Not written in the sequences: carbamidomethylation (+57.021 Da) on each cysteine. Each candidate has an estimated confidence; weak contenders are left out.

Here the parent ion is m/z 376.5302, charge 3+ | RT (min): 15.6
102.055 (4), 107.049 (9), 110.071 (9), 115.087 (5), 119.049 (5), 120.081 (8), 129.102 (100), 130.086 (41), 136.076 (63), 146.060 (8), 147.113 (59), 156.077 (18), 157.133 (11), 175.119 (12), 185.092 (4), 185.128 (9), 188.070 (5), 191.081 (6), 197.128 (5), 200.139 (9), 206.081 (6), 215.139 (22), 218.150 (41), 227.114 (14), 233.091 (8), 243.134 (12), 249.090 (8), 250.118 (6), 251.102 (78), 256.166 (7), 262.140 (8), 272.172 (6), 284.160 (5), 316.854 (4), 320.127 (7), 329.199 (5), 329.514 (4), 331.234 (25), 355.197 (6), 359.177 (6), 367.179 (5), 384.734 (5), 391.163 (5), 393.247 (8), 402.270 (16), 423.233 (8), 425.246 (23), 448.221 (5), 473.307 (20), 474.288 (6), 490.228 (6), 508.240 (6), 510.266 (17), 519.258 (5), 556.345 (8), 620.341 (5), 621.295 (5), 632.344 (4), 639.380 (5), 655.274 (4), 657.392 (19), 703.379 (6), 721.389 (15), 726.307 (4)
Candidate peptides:
  DYKTM[+15.9949]AALAK [near certain]
Modified residues: oxidation on M5 | Chemical formula: C49H82N12O16S | Precursor mass error: -0.4 ppm | Explained intensity: 70% | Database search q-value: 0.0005 | Taxon: Homo sapiens | Measured neutral mass: 1126.569 Da
Peaks accounted for: {"y1": 147.11, "y2": 218.15, "y3": 331.23, "y4": 402.27, "y5": 473.31, "y6": 620.34, "y7": 721.39, "y8^2": 425.25, "b4": 508.24, "b5": 655.27, "b6": 726.31, "y1-H2O": 129.10, "y1-NH3": 130.09, "y2-H2O": 200.14, "y6-CH4SO": 556.35, "y7-CH4SO": 657.39, "y7-H2O": 703.38, "y8-CH4SO^2": 393.25, "b4-H2O": 490.23, "a2": 251.10, "precursor-CH4SO^3": 355.20, "int. AL-CO": 157.13, "int. AL": 185.13, "int. TM[+15.9949]": 249.09, "int. AAL": 256.17, "int. TM[+15.9949]A": 320.13, "int. TM[+15.9949]AA": 391.16, "int. KTM[+15.9949]A": 448.22, "imm(Y)": 136.08}

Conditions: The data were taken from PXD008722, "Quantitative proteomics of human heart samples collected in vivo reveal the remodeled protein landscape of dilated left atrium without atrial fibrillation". The sample was sourced from Homo sapiens. Experimental condition: material: right atrium biopsy; clinical group: mitral valve regurgitation; fraction: 2. Digestion of the proteins employed trypsin. Measured on Q Exactive (HCD).